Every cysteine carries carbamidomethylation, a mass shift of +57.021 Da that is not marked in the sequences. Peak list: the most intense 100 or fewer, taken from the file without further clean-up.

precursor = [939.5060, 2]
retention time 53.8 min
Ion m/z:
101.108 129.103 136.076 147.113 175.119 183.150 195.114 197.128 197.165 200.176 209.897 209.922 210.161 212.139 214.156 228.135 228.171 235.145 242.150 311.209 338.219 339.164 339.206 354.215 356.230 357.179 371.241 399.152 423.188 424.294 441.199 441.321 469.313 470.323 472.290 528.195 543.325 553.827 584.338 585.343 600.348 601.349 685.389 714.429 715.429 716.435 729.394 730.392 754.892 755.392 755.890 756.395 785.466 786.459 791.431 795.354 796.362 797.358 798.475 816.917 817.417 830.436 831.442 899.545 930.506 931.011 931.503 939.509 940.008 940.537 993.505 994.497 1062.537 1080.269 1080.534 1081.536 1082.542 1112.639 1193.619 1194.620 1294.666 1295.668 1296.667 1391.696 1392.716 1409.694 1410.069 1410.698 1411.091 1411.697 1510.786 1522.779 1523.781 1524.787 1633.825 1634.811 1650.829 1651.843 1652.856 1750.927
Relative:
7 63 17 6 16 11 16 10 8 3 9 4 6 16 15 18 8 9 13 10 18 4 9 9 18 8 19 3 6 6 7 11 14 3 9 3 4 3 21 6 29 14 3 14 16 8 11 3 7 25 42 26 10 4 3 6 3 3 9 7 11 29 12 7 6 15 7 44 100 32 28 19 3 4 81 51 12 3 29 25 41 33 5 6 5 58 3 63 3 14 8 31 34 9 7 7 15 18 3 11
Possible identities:
1. KVQIDTLSYTEGATPVR	very high
PTMs: none | Error: +4.3 ppm | Explained intensity: 62% | Protein: Heat shock protein 90 (Heat shock protein HtpG)(High temperature protein G) (htpG, Q18D10) | Precursor neutral mass: 1876.997 Da
Identified fragments: 101.108: a1 | 136.076: imm(Y) | 175.119: y1 | 197.128: int PV | 200.176: a2 | 210.161: b2-H2O | 214.156: int QI-CO | 228.135: int VQ | 228.171: b2 | 242.150: int QI | 338.219: b3-H2O | 339.206: b3-NH3 | 354.215: y3-NH3 | 356.230: b3 | 357.179: int QID | 371.241: y3 | 441.321: a4 | 469.313: b4 | 472.290: y4 | 543.325: y5 | 584.338: b5 | 585.343: b5 isotope | 600.348: y6 | 601.349: y6 isotope | 685.389: b6 | 729.394: y7 | 730.392: y7 isotope | 798.475: b7 | 816.917: y15-H2O^2+ | 817.417: y15-H2O^2+ isotope | 830.436: y8 | 831.442: y8 isotope | 930.506: precursor-H2O^2+ | 939.509: precursor^2+ | 993.505: y9 | 1080.534: y10 | 1081.536: y10 isotope | 1082.542: y10 2nd isotope | 1193.619: y11 | 1194.620: y11 isotope | 1294.666: y12 | 1295.668: y12 isotope | 1296.667: y12 2nd isotope | 1409.694: y13 | 1410.698: y13 isotope | 1411.697: y13 2nd isotope | 1522.779: y14 | 1523.781: y14 isotope | 1524.787: y14 2nd isotope | 1650.829: y15 | 1651.843: y15 isotope | 1652.856: y15 2nd isotope

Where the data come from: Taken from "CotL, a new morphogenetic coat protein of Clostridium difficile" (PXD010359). Sample organism: Clostridioides difficile 630. Sample conditions: strain: 630; material: spores; extract: total spore proteins, urea 8 M. The digest was prepared with trypsin. For these measurements the instrument was Q Exactive HF and fragmentation was done by HCD.